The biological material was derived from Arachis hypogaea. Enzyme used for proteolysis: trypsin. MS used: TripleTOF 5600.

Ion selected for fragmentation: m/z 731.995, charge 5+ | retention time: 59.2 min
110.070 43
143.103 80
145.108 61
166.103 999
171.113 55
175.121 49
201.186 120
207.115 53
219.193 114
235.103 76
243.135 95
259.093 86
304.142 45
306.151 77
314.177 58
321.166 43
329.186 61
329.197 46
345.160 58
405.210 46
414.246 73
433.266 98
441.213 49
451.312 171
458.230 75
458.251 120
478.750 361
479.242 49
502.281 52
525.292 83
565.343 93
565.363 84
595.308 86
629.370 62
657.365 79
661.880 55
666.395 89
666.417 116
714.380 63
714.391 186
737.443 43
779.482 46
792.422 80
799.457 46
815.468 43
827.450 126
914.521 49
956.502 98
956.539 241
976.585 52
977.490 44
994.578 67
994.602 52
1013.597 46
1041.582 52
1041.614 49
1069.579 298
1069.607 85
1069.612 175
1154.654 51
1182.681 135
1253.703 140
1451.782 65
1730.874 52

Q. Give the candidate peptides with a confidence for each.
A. (+304.21)-QSHGIELIASENFTSFAVIEALGSALTNK(+304.21) - firm, 99%

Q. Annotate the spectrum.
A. 478.75 = b6(2+), 451.31 = y1, 1253.70 = b9, 1182.68 = b8, 666.42 = y3, 956.50 = b6, 433.27 = b1, 1069.61 = b7, 565.36 = y2, 792.42 = b12(2+), 657.37 = b3, 414.25 = b5(2+), 994.58 = y7, 1451.78 = b11-H2O, 714.38 = b4, 629.37 = a3, 329.19 = b3(2+), 661.88 = b10-H2O(2+), 1730.87 = b13, 976.59 = y7-H2O, 779.48 = y4, 405.21 = internal SFAV, 110.07 = imm(H)

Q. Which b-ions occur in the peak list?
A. b1, b3, b4, b5, b6, b7, b8, b9, b12 and b13.

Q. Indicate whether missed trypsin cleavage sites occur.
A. Missed cleavages: none.

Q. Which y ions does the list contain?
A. y1, y2, y3, y4 and y7.

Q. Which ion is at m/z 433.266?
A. m/z 433.266 corresponds to b1, i.e. the first residue (Q), charge 1+.